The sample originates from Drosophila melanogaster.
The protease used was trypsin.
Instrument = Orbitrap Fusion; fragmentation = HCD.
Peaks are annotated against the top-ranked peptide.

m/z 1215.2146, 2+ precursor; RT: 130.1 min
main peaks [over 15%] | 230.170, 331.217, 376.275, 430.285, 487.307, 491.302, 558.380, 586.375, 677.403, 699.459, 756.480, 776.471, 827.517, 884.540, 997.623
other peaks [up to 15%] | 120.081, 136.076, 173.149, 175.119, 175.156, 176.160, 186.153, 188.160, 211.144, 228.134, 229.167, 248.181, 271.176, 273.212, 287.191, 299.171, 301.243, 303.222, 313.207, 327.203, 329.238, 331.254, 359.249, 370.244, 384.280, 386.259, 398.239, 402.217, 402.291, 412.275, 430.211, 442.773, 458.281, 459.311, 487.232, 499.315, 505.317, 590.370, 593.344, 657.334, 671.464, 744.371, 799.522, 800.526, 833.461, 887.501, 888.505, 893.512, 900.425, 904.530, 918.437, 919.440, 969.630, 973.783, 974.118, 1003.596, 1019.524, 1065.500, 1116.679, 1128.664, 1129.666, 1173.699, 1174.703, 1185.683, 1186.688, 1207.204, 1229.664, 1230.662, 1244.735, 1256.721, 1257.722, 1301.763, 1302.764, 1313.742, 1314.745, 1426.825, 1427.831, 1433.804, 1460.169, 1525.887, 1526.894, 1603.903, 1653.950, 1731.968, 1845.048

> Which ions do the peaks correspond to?
376.275  y1 +K[TMT6plex]
491.302  y2 +D
590.370  y3 +V
677.403  y4 +S
776.471  y5 +V
904.530  y6 +Q
1003.596  y7 +V
1116.679  y8 +I
1173.699  y9 +G
1244.735  y10 +A
1301.763  y11 +G
331.217  b1 +[TMT6plex]-T
430.285  b2 +V
487.307  b3 +G
586.375  b4 +V
699.459  b5 +L
756.480  b6 +G
827.517  b7 +A
884.540  b8 +G
997.623  b9 +L
1128.664  b10 +M
1185.683  b11 +G
1256.721  b12 +A
1313.742  b13 +G
1426.825  b14 +I
1525.887  b15 +V
1653.950  b16 +Q
359.249  y1-NH3
887.501  y6-NH3
412.275  b2-H2O
303.222  a1
402.291  a2
459.311  a3
558.380  a4
671.464  a5
799.522  a7
969.630  a9
228.134  int(VQ)
299.171  int(LGAG)
327.203  int(VQV)
398.239  int(GIVQ)
230.170  cleaved tag
1174.703  y9 M+1
1257.722  b12 M+1
1302.764  y11 M+1
1314.745  b13 M+1

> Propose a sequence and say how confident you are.
[TMT6plex]-TVGVLGAGLMGAGIVQVSVDK[TMT6plex], 0.99

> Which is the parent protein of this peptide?
Trifunctional enzyme subunit alpha, mitochondrial (Mtpalpha, Q9V397), residues 375 to 395.

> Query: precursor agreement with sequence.
Against the calculated m/z of 1215.2137, the error is +0.7 ppm.

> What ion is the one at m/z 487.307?
m/z 487.307, ion b3, the first 3 residues (TVG), charge 1+.